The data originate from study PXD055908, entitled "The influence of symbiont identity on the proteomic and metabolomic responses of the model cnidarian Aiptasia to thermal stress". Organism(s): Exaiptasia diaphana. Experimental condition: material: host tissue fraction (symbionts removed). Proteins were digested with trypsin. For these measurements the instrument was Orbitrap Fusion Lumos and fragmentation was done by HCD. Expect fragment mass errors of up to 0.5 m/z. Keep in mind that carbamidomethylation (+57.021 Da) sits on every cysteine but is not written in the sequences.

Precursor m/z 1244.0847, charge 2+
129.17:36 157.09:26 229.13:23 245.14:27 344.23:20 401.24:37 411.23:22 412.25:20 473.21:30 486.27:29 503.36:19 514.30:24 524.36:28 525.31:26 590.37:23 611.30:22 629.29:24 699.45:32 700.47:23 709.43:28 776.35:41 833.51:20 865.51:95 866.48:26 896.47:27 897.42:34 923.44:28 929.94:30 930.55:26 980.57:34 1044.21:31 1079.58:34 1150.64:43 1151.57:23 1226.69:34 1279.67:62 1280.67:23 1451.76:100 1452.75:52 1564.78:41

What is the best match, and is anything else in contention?
GVEDLDFFIGDEAVDRPNYSTK [very high, 99%]

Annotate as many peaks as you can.
a2: 129.17
b2: 157.09
b4: 401.24
a5: 486.27
b5: 514.30
b6-H2O: 611.30
b6: 629.29
y6: 709.43
b7: 776.35
y7: 865.51
y7 13C: 866.48
b8: 923.44
y8: 980.57
y18²⁺: 1044.21
y9: 1079.58
y10: 1150.64
y10 13C: 1151.57
y11: 1279.67
y11 13C: 1280.67
y13: 1451.76
y13 13C: 1452.75
y14: 1564.78

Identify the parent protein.
Actin-related protein 3 (A0A913XSP6), residues 54 to 75.